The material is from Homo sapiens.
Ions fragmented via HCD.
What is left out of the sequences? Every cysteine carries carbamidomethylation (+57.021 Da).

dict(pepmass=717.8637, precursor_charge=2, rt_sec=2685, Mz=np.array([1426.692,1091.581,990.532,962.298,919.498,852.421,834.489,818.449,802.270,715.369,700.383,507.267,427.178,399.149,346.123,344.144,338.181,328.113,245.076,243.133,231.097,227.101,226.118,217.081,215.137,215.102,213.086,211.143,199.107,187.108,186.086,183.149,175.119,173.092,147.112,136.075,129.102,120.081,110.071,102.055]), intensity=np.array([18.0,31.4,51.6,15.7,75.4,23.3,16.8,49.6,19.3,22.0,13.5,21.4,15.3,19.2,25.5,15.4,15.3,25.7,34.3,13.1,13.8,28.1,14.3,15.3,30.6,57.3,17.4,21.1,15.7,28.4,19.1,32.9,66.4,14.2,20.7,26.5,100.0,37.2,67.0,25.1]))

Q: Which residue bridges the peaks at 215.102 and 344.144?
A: Subtraction gives 129.042, which matches the residue mass of glutamate (E) (129.043).

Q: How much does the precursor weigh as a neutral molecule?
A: (m/z − 1.00728) × 2 = 1433.713 Da.

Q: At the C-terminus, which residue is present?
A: That is arginine (R).

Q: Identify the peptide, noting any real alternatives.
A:
1) VDETATTPIFANR	99%

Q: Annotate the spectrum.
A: y(1) = 175.119, y(4) = 507.267, y(7) = 818.449, y(8) = 919.498, y(9) = 990.532, y(10) = 1091.581, b(2) = 215.102, b(3) = 344.144, y(6)-NH3 = 700.383, b(4)-H2O = 427.178, a(2) = 187.108, int(DET-H2O) = 328.113, int(DET) = 346.123, imm. E = 102.055, imm. F = 120.081

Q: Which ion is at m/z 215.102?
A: Ion: b(2). m/z: 215.102. Corresponds to the first 2 residues (VD), charge 1+.

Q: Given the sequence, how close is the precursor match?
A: The error is -1.5 ppm, given a calculated m/z of 717.8648.

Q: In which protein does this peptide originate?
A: A-kinase anchor protein 13 (AKAP13, Q12802), residues 1881 to 1893.